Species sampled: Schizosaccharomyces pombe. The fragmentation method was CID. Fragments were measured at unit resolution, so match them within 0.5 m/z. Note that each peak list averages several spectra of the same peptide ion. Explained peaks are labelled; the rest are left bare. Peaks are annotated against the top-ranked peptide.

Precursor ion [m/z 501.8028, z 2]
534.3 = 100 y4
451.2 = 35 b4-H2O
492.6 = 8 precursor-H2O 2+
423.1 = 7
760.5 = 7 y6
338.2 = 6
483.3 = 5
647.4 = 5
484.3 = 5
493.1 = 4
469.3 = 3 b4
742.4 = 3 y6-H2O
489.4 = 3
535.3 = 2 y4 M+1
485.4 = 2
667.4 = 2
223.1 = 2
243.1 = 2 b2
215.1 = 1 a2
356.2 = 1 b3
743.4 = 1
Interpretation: EILLPVYR, probability 99%
Modified residues: none | Molecular formula: C48H79N11O12 | Share of listed intensity explained: 80% | Backbone bonds with an ion: 3 of 7